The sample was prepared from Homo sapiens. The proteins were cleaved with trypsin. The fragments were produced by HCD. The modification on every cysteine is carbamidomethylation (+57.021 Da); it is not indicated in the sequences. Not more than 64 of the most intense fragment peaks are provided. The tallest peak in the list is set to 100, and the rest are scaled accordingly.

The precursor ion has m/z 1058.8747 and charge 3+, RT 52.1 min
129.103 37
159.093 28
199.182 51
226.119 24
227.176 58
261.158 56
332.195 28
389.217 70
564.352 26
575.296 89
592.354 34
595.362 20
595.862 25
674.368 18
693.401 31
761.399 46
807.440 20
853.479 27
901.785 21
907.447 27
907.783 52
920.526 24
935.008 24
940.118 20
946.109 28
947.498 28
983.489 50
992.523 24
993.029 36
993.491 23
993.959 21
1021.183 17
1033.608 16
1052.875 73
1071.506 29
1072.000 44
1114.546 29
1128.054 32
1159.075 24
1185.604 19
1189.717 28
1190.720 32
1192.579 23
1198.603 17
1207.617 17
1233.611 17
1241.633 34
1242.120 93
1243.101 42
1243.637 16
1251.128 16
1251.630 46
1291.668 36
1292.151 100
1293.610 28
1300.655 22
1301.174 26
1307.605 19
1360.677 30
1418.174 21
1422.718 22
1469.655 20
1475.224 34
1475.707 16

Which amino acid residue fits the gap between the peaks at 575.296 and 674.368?
The difference is 99.072, which corresponds to valine (V), residue mass 99.068.

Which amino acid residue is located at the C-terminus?
Lysine (K).

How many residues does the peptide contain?
Its length is 27 residues.

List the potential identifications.
LLLN[+0.9840]HTNILRPQYQYDEDSVSVWGANK
Confidence: very strong

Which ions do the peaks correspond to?
- 1292.15: y22++
- 1242.12: b21-H2O++
- 575.30: y5
- 1052.88: precursor-H2O+++
- 389.22: y4
- 227.18: b2
- 261.16: y2
- 199.18: a2
- 983.49: y25+++
- 1251.63: b21++ isotope
- 761.40: y7
- 1072.00: y18++ isotope
- 129.10: y1-H2O
- 1291.67: b22-H2O++
- 993.03: b16++ isotope
- 1241.63: y21++
- 592.35: b5
- 1190.72: b10 isotope
- 1128.05: y19++
- 693.40: b6
- 1360.68: y23++
- 1114.55: b18++
- 1071.51: y18++
- 947.50: y9
- 1189.72: b10
- 332.20: y3
- 159.09: imm(W)
- 853.48: b14++
- 564.35: a5
- 595.86: b10++ isotope
- 226.12: internal-PQ
- 920.53: b8
- 935.01: b15++
- 992.52: b16++
- 1300.66: b22++
- 1418.17: y24++
- 1469.66: y13
- 595.36: b10++
- 807.44: b7
- 674.37: y6
- 1021.18: y26+++
- 1198.60: b20-H2O++
- 1207.62: b20++
- 1251.13: b21++
- 1033.61: b9